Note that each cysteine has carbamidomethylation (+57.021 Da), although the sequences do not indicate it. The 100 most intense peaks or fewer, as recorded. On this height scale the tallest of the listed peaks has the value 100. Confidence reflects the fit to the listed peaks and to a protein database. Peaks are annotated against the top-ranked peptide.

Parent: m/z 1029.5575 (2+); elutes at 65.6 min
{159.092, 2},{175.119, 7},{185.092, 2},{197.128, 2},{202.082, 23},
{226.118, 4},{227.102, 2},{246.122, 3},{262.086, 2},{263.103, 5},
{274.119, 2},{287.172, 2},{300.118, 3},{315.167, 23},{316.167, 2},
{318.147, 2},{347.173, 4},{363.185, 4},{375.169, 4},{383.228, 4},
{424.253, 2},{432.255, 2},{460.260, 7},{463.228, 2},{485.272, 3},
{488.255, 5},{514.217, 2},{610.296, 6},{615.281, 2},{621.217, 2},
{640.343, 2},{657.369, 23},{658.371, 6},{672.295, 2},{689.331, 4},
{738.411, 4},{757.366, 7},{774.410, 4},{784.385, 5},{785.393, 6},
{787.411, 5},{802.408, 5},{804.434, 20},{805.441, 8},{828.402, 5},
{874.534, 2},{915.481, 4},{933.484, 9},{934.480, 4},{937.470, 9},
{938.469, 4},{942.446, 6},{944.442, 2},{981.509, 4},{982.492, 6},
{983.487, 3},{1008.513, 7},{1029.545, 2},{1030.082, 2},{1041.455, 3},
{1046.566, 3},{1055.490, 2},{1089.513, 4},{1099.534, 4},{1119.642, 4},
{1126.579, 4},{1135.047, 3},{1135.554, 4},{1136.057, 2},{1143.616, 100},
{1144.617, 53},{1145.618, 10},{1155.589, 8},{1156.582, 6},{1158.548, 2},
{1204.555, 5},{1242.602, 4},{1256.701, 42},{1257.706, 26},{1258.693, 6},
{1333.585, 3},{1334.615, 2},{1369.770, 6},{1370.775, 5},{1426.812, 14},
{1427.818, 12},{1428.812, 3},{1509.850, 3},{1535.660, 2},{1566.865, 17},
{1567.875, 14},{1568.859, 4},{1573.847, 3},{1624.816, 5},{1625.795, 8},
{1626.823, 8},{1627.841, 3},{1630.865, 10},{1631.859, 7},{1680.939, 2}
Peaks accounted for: no ion series assigned
Putative peptide: unknown

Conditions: The digesting enzyme was trypsin. Measured on Q Exactive HF (HCD).